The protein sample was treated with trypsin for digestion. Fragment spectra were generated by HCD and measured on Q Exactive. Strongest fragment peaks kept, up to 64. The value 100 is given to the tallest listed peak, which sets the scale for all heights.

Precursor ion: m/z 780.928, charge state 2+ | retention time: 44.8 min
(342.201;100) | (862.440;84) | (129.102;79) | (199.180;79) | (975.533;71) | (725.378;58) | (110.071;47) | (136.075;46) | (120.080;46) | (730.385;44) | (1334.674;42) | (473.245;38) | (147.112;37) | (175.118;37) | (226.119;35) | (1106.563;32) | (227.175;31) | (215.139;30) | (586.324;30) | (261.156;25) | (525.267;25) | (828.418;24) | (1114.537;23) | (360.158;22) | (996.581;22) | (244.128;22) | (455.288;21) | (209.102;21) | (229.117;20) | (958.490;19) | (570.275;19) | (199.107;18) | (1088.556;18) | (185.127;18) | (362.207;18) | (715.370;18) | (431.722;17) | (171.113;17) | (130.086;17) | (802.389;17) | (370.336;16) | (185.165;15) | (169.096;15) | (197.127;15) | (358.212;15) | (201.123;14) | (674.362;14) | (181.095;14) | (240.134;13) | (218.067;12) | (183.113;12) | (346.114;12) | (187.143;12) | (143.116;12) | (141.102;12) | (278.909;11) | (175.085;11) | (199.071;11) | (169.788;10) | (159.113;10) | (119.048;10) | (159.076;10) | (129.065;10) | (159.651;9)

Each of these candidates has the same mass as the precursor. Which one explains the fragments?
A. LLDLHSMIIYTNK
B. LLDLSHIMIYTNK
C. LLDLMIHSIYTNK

C. b and y ions with a match: 9 for A, 9 for B and 14 for C.

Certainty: very strong
Peak annotations: 342.201 b_3 | 862.440 y_7 | 129.102 y_1-H2O | 199.180 a_2 | 975.533 y_8 | 725.378 y_6 | 110.071 imm(H) | 136.075 imm(Y) | 1334.674 y_11 | 473.245 LDLM internal | 147.112 y_1 | 1106.563 y_9 | 227.175 b_2 | 586.324 b_5 | 261.156 y_2 | 525.267 y_4 | 360.158 DLM internal | 244.128 y_2-NH3 | 455.288 b_4 | 229.117 LD internal | 958.490 y_8-NH3 | 1088.556 y_9-H2O | 362.207 y_3 | 715.370 y_12-H2O^2+ | 431.722 y_7^2+ | 130.086 y_1-NH3 | 358.212 LMI internal | 201.123 SI internal | 183.113 SI-H2O internal